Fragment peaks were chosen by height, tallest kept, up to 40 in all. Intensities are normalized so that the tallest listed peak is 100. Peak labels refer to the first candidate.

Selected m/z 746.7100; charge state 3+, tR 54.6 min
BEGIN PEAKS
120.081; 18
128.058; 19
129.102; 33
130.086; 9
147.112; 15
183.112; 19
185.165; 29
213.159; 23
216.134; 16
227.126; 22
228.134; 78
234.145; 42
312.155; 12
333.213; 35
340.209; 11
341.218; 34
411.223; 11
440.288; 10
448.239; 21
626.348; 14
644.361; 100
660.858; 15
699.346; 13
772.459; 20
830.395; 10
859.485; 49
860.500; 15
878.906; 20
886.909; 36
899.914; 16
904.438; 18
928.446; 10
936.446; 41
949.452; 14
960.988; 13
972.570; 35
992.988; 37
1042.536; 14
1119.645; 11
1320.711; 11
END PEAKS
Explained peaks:
| m/z | ion |
|---|---|
| 644.361 | y_6+ |
| 859.485 | y_8+ |
| 234.145 | y_2+ |
| 972.570 | y_9+ |
| 333.213 | y_3+ |
| 129.102 | y_1-H2O+ |
| 185.165 | int VL-CO |
| 213.159 | int VL |
| 448.239 | y_4+ |
| 772.459 | y_7+ |
| 120.081 | imm. F |
| 216.134 | y_2-H2O+ |
| 660.858 | y_12++ |
| 147.112 | y_1+ |
| 626.348 | y_6-H2O+ |
| 312.155 | int PVD |
| 411.223 | int PVDV |
| 1119.645 | y_10+ |
| 1320.711 | y_12+ |
| 130.086 | y_1-NH3+ |
Peptide: [Acetyl]-AVLVC[Carbamidomethyl]DMSSNFLSKPVDVSK
Certainty: secure
Mods: acetylation on the N-terminus and carbamidomethylation on C5
Molecular formula: C97H160N24O32S2
Calculated monoisotopic mass: 2237.1072 Da
Precursor mass error: +0.4 ppm
Share of listed intensity explained: 53%
From protein: Phosphoserine aminotransferase (PSAT1, Q9Y617)
Protein positions: 171-190
Protein's organism: Homo sapiens
Precursor neutral mass: 2237.108 Da
Order not fixed by the main ion series: A1-S8, S9-N10, P15-V16

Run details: Material from Homo sapiens was analysed. Precursor fragmentation: HCD.